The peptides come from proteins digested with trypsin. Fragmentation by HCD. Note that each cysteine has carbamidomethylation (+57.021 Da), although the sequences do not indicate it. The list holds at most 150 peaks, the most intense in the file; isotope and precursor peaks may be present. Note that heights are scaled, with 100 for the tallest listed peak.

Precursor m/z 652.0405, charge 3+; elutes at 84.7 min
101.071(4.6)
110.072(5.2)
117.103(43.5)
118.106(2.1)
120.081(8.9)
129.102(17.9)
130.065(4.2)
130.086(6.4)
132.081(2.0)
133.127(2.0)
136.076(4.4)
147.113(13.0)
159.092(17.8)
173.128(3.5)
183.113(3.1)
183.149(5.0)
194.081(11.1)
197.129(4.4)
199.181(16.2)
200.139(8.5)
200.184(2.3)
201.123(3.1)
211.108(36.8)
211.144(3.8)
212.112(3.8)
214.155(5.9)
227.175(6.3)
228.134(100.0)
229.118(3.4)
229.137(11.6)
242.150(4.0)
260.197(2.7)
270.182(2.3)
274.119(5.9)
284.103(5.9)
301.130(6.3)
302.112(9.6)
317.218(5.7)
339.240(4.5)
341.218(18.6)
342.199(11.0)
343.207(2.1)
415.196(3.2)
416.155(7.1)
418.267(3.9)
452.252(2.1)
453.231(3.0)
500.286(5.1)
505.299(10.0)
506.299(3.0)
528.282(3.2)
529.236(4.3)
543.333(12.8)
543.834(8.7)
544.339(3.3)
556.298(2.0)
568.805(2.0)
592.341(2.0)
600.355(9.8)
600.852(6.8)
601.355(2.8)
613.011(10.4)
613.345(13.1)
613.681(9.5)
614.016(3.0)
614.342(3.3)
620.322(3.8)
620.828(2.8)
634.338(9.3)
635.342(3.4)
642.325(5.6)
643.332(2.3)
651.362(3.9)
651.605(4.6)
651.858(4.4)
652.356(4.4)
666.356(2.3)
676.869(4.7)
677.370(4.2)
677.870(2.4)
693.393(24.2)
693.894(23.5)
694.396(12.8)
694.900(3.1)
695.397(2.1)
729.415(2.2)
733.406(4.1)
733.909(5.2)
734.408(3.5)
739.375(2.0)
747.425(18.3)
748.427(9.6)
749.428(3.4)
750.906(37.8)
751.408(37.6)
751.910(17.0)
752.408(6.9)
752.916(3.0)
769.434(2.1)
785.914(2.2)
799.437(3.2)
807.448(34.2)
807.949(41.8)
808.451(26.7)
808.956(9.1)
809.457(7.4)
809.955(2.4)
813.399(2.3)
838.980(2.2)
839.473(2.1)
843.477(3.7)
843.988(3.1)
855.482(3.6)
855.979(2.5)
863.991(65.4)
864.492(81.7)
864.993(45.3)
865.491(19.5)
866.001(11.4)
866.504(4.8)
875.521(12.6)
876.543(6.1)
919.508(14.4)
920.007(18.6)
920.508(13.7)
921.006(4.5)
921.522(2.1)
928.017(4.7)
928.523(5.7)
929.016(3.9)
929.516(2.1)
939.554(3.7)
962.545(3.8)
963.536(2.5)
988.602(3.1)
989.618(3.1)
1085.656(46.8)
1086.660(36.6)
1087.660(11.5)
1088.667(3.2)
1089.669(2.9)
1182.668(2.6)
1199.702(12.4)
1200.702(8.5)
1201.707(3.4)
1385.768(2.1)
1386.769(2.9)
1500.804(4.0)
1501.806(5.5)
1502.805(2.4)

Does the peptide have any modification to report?
None.

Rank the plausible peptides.
VQLIDWNPLKLESTGLK, probability 0.99

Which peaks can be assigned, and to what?
147.11 [y1] | 260.20 [y2] | 317.22 [y3] | 418.27 [y4] | 505.30 [y5] | 634.34 [y6] | 747.43 [y7] | 875.52 [y8] | 988.60 [y9] | 1085.66 [y10] | 543.33 [y10++] | 1199.70 [y11] | 600.36 [y11++] | 1385.77 [y12] | 693.39 [y12++] | 1500.80 [y13] | 750.91 [y13++] | 807.45 [y14++] | 863.99 [y15++] | 928.02 [y16++] | 228.13 [b2] | 341.22 [b3] | 129.10 [y1-H2O] | 130.09 [y1-NH3] | 201.12 [y4-NH3++] | 729.42 [y7-H2O] | 1182.67 [y11-NH3] | 855.48 [y15-NH3++] | 919.51 [y16-NH3++] | 211.11 [b2-NH3] | 200.14 [a2] | 183.15 [int. PL-CO] | 199.18 [int. LI-CO] | 211.14 [int. PL] | 214.16 [int. QL-CO] | 227.18 [int. LI] | 229.12 [int. ID] | 242.15 [int. QL] | 274.12 [int. DW-CO] | 301.13 [int. WN] | 302.11 [int. DW] | 339.24 [int. PLK] | 342.20 [int. LID] | 415.20 [int. IDW] | 416.16 [int. DWN] | 528.28 [int. LIDW] | 101.07 [immonium Q] | 159.09 [immonium W] | 200.18 [int. LI-CO 13C] | 212.11 [b2-NH3 13C] | 229.14 [b2 13C] | 506.30 [y5 13C] | 543.83 [y10++ 13C] | 544.34 [y10++ 13C2] | 600.85 [y11++ 13C] | 601.36 [y11++ 13C2] | 635.34 [y6 13C] | 693.89 [y12++ 13C] | 694.40 [y12++ 13C2] | 694.90 [y12++ 13C3] | 748.43 [y7 13C] | 749.43 [y7 13C2] | 751.41 [y13++ 13C] | 751.91 [y13++ 13C2] | 752.41 [y13++ 13C3] | 807.95 [y14++ 13C] | 808.45 [y14++ 13C2] | 808.96 [y14++ 13C3] | 855.98 [y15-NH3++ 13C] | 864.49 [y15++ 13C] | 864.99 [y15++ 13C2] | 865.49 [y15++ 13C3] | 920.01 [y16-NH3++ 13C] | 920.51 [y16-NH3++ 13C2] | 921.01 [y16-NH3++ 13C3] | 928.52 [y16++ 13C] | 1086.66 [y10 13C] | 1087.66 [y10 13C2] | 1088.67 [y10 13C3] | 1200.70 [y11 13C] | 1201.71 [y11 13C2] | 1386.77 [y12 13C] | 1501.81 [y13 13C] | 1502.81 [y13 13C2]

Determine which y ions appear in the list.
y1, y2, y3, y4, y5, y6, y7, y8, y9, y10, y11, y12, y13, y14, y15 and y16.

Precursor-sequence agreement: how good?
The computed m/z is 652.0384; the error is therefore +3.1 ppm.

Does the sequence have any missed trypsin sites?
1, located after K10.

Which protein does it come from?
Intron Large complex component GCFC2 (GCFC2, P16383), residues 504 to 520.